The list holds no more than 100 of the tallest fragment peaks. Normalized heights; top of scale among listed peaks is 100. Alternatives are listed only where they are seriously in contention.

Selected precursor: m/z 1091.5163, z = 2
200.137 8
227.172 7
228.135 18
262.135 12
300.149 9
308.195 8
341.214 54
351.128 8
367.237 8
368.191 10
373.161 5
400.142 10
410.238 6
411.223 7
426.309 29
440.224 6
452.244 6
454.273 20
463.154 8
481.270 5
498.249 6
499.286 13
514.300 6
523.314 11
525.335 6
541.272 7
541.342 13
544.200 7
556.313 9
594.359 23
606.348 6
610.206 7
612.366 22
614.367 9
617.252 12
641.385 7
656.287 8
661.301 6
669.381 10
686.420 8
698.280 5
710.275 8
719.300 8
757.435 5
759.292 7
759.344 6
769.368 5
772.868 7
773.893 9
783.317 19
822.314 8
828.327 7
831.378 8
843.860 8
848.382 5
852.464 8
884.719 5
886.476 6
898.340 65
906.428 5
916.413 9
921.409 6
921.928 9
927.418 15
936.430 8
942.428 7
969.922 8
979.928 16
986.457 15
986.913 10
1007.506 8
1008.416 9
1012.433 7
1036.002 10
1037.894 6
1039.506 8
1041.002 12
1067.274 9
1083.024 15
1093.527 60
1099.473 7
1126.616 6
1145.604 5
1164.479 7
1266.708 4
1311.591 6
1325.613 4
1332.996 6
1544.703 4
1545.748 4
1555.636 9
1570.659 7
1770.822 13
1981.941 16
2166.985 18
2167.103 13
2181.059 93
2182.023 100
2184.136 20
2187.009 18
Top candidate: LLNISAGSDNSVLDSSSDMEK
Certainty: 90%
Modifications: none
Formula: C88H148N24O38S
Monoisotopic mass: 2181.0107 Da
Explained intensity: 21%
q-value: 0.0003
Source protein: Crystallin beta-gamma domain containing 1 (Crybg1, A0A0G2JG52)
Protein's organism: Mus musculus
Explained peaks: y_8 (898.340) | b_3 (341.214) | b_6-H2O (594.359) | b_6 (612.366) | y_7 (783.317) | b_5 (541.342) | b_5-H2O (523.314) | b_7 (669.381) | y_12++ (656.287) | y_19-NH3++ (969.922) | b_2 (227.172) | y_15 (1570.659) | y_12 (1311.591) | y_18++ (921.409)

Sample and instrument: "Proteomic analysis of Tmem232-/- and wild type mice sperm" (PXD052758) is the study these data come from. Taxon: Mus musculus. Cleavage enzyme: trypsin. Instrument used: timsTOF Pro. Processing: isotope clusters collapsed and converted to charge 1; other peaks left as measured.